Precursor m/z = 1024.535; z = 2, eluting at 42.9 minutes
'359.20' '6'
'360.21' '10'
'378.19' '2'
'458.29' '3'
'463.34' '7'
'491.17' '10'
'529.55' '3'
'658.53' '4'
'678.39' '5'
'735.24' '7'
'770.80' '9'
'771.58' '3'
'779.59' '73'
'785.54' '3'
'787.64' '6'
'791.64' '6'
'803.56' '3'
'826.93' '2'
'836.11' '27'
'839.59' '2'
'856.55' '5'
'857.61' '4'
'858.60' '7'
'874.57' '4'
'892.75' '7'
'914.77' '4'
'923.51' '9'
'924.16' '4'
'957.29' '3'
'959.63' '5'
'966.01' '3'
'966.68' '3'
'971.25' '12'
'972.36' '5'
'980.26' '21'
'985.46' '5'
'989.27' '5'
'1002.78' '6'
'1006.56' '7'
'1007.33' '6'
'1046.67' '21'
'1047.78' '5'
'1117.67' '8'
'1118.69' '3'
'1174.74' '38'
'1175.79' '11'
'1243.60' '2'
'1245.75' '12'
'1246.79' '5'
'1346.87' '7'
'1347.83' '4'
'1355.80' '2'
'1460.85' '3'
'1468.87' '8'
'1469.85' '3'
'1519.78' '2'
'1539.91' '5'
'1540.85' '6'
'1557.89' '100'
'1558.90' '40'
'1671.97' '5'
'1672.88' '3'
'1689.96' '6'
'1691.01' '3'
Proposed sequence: YTLLPNTAGASTAEEAVRIA, probability 99%
Modified residues: none | Molecular formula: C89H146N24O31 | Cleavages seen: 18 of 19 | Source protein: Thiazole synthase (thiG, O31618) | Residues: 66-85 | Observed mass: 2047.055 Da
Interpreted peaks:
458.29 → y4
529.55 → y5 +A
658.53 → y6 +E
787.64 → y7 +E
858.60 → y8 +A
959.63 → y9 +T
1046.67 → y10 +S
1117.67 → y11 +A
1174.74 → y12 +G
1245.75 → y13 +A
1346.87 → y14 +T
1460.85 → y15 +N
1557.89 → y16 +P
779.59 → y16^2
836.11 → y17^2 +L
892.75 → y18^2 +L
378.19 → b3 +YTL
803.56 → b7
874.57 → b8 +A
1002.78 → b10 +GA
1519.78 → b15
1689.96 → b17 +AV
923.51 → b18^2 +R
980.26 → b19^2 +I
1539.91 → y16-H2O
1540.85 → y16-NH3
770.80 → y16-H2O^2
360.21 → b3-H2O
785.54 → b7-H2O
856.55 → b8-H2O
1671.97 → b17-H2O
971.25 → b19-H2O^2
463.34 → a4
1047.78 → y10 13C
1118.69 → y11 13C
1175.79 → y12 13C
1246.79 → y13 13C
1347.83 → y14 13C
1558.90 → y16 13C
1691.01 → b17 13C

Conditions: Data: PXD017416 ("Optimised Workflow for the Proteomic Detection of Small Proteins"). Sample organism: Bacillus subtilis subsp. subtilis str. 168. Experimental condition: strain: 168 trp+; material: cells (intracellular proteins); extract: Lys-C digest; method: LTQ Orbitrap Elite, CID. Method used for fragmentation: CID. Fragments were measured at unit resolution, so match them within 0.5 m/z.